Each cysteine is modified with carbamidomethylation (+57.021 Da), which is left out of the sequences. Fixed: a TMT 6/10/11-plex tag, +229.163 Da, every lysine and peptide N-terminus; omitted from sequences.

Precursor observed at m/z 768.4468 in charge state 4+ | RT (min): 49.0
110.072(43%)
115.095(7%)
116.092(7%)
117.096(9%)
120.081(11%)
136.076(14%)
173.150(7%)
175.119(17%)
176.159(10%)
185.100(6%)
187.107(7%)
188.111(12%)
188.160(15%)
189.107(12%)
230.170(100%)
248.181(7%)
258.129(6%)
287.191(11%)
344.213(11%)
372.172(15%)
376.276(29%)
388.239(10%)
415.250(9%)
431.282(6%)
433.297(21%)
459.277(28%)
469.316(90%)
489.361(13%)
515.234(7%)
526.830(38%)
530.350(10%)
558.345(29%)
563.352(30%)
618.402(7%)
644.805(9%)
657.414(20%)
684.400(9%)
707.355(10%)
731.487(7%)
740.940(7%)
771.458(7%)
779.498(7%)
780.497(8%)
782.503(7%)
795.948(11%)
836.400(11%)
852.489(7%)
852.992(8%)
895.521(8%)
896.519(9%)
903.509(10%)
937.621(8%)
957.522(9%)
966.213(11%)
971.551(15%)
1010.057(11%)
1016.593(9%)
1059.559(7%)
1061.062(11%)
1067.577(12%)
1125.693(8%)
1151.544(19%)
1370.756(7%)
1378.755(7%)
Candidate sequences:
#1 GTAVVNGEFKELSLDDFKGK (firm)
Modified residues: only the fixed ones | Molecular formula: C128[13C]16H232N28[15N]4O40 | Precursor error: +1.9 ppm | Matched intensity: 52% | Bond coverage: 13 of 19 | Precursor neutral mass: 3069.758 Da
Explained peaks:
120.08: immonium F
230.17: tag ion
287.19: b1+
376.28: y1+
388.24: b2+
431.28: a3+
433.30: y2+
459.28: b3+
469.32: y4++
526.83: y5++
530.35: a4+
558.35: b4+
657.41: b5+
684.40: y8++
740.94: y9++
771.46: b6+
795.95: b11++
852.49: b12++
852.99: b12++ 13C
937.62: y4+
957.52: b8+
1010.06: b15++
1067.58: b16++

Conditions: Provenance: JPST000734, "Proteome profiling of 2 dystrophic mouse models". Origin (species): Mus musculus. Recorded for this sample: strain: C57BL/6 background; material: tibialis anterior muscle; health: mixed: healthy and Duchenne muscular dystrophy models; time: 80 weeks of age; multiplexed genotypes: wild type, mdx, mdx52 (3 mice each); fraction: IEF fraction 72. The protease used was trypsin. MS instrument: Q Exactive | fragmentation: HCD.